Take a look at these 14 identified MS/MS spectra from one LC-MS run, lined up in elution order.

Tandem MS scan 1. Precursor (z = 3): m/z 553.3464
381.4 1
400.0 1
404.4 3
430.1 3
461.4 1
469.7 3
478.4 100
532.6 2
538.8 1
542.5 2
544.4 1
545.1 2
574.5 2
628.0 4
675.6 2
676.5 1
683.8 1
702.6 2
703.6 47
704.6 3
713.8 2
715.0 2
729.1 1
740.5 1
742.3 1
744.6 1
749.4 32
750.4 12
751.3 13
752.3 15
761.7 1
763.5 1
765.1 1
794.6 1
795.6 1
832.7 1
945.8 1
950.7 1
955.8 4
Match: [TMTpro]-VGLEPPPGK[TMTpro]R
Confidence: high, 99%
Runners-up: none in contention
Peak labels: y6++ 478.4 | b4 703.6 | y9++ 628.0 | y6 955.8 | b1 404.4 | y5++ 430.1 | b4 iso1 704.6 | b3 574.5 | a4 675.6

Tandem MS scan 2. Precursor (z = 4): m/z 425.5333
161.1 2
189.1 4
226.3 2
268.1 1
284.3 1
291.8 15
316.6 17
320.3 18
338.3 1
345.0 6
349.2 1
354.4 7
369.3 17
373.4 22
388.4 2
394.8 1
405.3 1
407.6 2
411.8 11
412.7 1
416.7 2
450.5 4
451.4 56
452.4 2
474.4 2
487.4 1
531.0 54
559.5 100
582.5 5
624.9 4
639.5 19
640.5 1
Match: [TMTpro]-K[TMTpro]LPIGMK[TMTpro]
Confidence: high, 99%
Runners-up: none in contention
Peak labels: b5++ 559.5 | y1 451.4 | b4++ 531.0 | y3 639.5 | y3++ 320.3 | b1++ 369.3 | y2++ 291.8 | y2 582.5 | b6++ 624.9 | y1++ 226.3 | y1 iso1 452.4 | y3 iso1 640.5

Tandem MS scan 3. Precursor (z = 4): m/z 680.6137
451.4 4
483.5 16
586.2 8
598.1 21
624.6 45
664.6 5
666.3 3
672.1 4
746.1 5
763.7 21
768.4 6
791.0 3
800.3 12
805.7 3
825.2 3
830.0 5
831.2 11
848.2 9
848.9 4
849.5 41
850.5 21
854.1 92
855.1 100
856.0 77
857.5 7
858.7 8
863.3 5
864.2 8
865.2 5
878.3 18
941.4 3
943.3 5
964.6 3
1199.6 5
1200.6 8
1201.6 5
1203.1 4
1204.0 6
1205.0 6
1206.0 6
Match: [TMTpro]-IK[TMTpro]DNDK[TMTpro]EDGC[Carbamidomethyl]FYFR
Confidence: high, 99%
Runners-up: none in contention
Peak labels: b8+++ 624.6 | y6 849.5 | y9++ 763.7 | b5++ 598.1 | y11++ or b7++ 878.3 | b3++ 483.5 | b12+++ 800.3 | y6-H2O 831.2 | b12++ 1199.6

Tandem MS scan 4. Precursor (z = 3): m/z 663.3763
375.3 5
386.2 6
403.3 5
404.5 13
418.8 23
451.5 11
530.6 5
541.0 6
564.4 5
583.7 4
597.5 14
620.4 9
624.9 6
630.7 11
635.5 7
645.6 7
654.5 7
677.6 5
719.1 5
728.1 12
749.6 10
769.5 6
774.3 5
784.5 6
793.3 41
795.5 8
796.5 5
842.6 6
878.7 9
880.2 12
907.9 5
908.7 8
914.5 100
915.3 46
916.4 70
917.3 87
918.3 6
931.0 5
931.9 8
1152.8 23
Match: [TMTpro]-VK[TMTpro]PFIC[Carbamidomethyl]TMPMR
Confidence: high, 99%
Runners-up: none in contention
Peak labels: y10++ 793.3 | b2++ 418.8 | y9 1152.8 | b5++ 597.5 | b1 404.5 | b7++ 728.1 | y6 795.5 | y7 908.7 | y5 635.5 | b4++ 541.0 | b10++ 907.9 | y3 403.3 | y6 iso1 796.5 | b7-H2O++ 719.1 | b6++ 677.6

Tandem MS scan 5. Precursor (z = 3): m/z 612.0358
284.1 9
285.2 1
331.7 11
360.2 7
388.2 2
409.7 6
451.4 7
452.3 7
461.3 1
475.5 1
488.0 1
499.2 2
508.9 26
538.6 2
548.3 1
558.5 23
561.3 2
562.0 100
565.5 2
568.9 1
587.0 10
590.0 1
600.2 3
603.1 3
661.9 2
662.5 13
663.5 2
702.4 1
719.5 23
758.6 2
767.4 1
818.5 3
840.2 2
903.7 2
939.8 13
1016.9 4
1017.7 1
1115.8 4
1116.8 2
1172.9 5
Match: [TMTpro]-EVLEQLVGPNK[TMTpro]
Confidence: high, 99%
Runners-up: none in contention
Peak labels: b6++ 508.9 | y4 719.5 | b7++ 558.5 | y3 662.5 | y3++ 331.7 | b8++ 587.0 | b5++ 452.3 | y1 451.4 | y5++ 409.7 | b8 1172.9 | b7 1115.8 | b6 1016.9 | y5 818.5 | b5 903.7 | y2 565.5 | y3 iso1 663.5 | b7 iso1 1116.8

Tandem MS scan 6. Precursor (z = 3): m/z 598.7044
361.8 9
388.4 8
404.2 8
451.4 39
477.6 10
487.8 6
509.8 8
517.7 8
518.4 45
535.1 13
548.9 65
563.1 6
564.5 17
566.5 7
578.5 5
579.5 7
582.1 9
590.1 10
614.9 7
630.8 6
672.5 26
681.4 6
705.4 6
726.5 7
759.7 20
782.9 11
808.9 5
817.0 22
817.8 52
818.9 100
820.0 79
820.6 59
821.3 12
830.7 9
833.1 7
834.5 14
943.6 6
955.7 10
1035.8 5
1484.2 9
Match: [TMTpro]-VLLEAIERDK[TMTpro]
Confidence: high, 99%
Runners-up: none in contention
Peak labels: y6++ 518.4 | y1 451.4 | b9++ 672.5 | b4 759.7 | y4-NH3 834.5 | b5 830.7 | y3++ 361.8 | b2 517.7 | y2 566.5 | b8++ 614.9 | b6 943.6 | y3-NH3 705.4 | y6 1035.8

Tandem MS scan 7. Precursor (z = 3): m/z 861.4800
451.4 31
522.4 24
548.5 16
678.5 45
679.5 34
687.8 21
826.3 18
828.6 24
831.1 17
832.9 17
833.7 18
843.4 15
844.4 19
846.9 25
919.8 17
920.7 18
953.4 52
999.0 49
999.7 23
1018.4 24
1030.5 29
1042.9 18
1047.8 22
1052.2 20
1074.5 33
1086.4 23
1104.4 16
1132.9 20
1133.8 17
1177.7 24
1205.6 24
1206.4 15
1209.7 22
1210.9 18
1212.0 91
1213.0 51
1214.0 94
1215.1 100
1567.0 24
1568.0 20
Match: [TMTpro]-MGGQPAFTDLEVITNRPK[TMTpro]
Confidence: fairly high, 90%
Runners-up: none in contention
Peak labels: y14++ 953.4 | b4 678.5 | y17++ 1074.5 | y1 451.4 | a3 522.4 | b6-H2O 828.6 | b16++ 1018.4 | b9 1209.7 | y9++ 687.8 | b13++ 832.9 | y5 919.8 | y2 548.5

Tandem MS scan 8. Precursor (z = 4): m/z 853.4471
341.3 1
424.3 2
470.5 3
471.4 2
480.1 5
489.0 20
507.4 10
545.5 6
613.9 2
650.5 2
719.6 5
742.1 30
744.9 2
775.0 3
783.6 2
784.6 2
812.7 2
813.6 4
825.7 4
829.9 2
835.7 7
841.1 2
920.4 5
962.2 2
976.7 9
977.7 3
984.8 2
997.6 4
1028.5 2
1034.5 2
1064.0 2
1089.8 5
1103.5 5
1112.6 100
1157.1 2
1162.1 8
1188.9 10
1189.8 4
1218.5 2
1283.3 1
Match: [TMTpro]-TTPDQELVPASEPVWERPWSVEEIRR
Confidence: fairly high, 90%
Runners-up: none in contention
Peak labels: y18+++ 742.1 | b6++ 489.0 | b8 1188.9 | b2 507.4 | b6 976.7 | b13++ 835.7 | b7++ 545.5 | b4 719.6 | b7 1089.8 | y14++ 920.4 | b8 iso1 1189.8 | b6 iso1 977.7 | y19+++ 775.0 | y20+++ 812.7

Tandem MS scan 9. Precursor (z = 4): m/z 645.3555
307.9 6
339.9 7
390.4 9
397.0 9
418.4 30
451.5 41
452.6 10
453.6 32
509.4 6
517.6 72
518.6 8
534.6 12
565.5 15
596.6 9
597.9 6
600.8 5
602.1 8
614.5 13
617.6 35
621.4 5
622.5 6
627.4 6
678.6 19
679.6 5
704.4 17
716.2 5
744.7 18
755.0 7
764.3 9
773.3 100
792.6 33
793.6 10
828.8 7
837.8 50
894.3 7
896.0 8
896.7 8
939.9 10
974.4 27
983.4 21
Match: [TMTpro]-FLINLEGGDIREESSYK[TMTpro]
Confidence: high, 99%
Runners-up: none in contention
Peak labels: y11++ 773.3 | y12++ 837.8 | y1 451.5 | b4 792.6 | b5++ 453.6 | b15++ 983.4 | b3 678.6 | y10++ 744.7 | b2 565.5 | y2 614.5 | b4 iso1 793.6 | y1 iso1 452.6 | b14++ 939.9 | y13+++ or y2-H2O 596.6 | b4++ 397.0 | y7++ 602.1 | b13++ 896.0 | y13++ 894.3 | y2++ 307.9 | y9++ 716.2 | b3 iso1 679.6

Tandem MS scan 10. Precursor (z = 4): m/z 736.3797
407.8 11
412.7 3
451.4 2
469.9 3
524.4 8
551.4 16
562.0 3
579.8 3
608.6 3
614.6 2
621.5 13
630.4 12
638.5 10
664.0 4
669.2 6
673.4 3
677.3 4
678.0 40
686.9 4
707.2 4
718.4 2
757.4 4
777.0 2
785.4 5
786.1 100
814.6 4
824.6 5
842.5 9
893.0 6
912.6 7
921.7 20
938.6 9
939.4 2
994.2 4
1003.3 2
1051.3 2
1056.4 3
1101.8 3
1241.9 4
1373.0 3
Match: [TMTpro]-GYIWNYGTLPQTWEDPHEK[TMTpro]
Confidence: high, 99%
Runners-up: none in contention
Peak labels: y10++ 786.1 | b9-H2O++ 678.0 | y13++ 921.7 | b6++ 551.4 | b3-NH3 or b8-H2O++ 621.5 | b8++ 630.4 | y4++ 407.8 | b3 638.5 | y11++ 842.5 | b5 938.6 | y12++ 893.0 | b4 824.6 | y14-H2O++ 994.2 | y4 814.6 | b9 1373.0 | b6 1101.8 | y8++ 673.4 | y10-H2O++ 777.0 | y14++ 1003.3 | y1 451.4 | b5 iso1 939.4

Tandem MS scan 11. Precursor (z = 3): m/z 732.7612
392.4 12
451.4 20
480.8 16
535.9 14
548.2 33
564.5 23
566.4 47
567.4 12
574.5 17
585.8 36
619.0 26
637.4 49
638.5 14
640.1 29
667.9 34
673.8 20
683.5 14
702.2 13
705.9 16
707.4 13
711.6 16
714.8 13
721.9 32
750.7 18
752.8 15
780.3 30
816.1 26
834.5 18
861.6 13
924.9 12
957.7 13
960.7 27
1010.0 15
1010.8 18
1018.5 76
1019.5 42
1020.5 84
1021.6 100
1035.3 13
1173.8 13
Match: [TMTpro]-GIVEQEIQAMVSK[TMTpro]R
Confidence: fairly high, 90%
Runners-up: none in contention
Peak labels: b6 960.7 | y8++ 619.0 | b3 574.5 | y9++ 683.5 | y12++ 861.6 | b10++ 702.2

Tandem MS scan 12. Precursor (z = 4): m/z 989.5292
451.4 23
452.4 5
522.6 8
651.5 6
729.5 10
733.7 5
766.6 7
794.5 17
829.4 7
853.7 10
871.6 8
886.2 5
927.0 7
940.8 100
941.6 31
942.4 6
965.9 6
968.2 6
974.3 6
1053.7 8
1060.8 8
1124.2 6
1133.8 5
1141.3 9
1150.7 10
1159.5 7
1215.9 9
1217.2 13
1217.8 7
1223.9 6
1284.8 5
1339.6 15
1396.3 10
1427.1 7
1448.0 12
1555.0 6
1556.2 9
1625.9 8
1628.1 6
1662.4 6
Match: [TMTpro]-AGQLDAEAAGLREPPVPPATADPFLLAESDEAK[TMTpro]
Confidence: fairly high, 90%
Runners-up: none in contention
Peak labels: b16++ 940.8 | y1 451.4 | b12++ 729.5 | y5 853.7 | y7 1053.7 | y2 522.6 | b8 1060.8 | y4 766.6 | y10 1427.1 | b21++ 1159.5 | y3 651.5 | y1 iso1 452.4 | b11-NH3 1284.8

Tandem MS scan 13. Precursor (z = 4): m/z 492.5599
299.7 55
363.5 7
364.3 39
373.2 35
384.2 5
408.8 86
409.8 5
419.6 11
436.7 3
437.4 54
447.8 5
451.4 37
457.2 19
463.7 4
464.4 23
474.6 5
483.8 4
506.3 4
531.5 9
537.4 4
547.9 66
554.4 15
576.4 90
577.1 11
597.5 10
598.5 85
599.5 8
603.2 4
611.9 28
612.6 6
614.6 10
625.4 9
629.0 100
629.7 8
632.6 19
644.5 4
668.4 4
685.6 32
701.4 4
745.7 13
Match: [TMTpro]-IITLAGPTNAIFK[TMTpro]
Confidence: high, 99%
Runners-up: none in contention
Peak labels: b10++ 629.0 | y8++ 576.4 | y2 598.5 | y7++ 547.9 | b6++ 437.4 | y1 451.4 | b11++ 685.6 | y9++ 611.9 | b3 632.6 | b4 745.7 | b3-H2O 614.6 | b2 531.5 | y2 iso1 599.5

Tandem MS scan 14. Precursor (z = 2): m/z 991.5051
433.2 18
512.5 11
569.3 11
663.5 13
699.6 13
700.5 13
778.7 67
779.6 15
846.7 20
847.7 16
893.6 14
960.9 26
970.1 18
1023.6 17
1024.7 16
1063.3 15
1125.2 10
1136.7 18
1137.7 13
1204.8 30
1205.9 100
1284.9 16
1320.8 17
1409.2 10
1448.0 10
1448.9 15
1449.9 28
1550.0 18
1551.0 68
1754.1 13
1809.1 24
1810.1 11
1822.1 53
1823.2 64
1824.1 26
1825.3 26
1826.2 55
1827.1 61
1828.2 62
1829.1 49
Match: [TMTpro]-QTEDNMLFYTIFR
Confidence: high, 99%
Runners-up: none in contention
Peak labels: b4 778.7 | y9 1204.8 | y6 846.7 | b7 1136.7 | b1 433.2 | y12 1550.0 | b6 1023.6 | y11 1448.9 | b4 iso1 779.6 | b3 663.5 | y5 699.6 | b7 iso1 1137.7

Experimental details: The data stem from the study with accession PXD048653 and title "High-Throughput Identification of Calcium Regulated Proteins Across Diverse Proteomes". The sample derives from Homo sapiens. HEK293T lysate mixed with EGTA, CaCl2, MgCl2 or both, heated 42-62 °C, soluble fraction collected; reduced, alkylated, SP3 cleanup, LysC/trypsin digestion, TMTpro labelling, fractionation; Orbitrap Eclipse LC-MS/MS. Proteins were cut into peptides with trypsin. Recorded with CID fragmentation (instrument: Orbitrap Eclipse). MS2 resolution: low (0.5 m/z tolerance).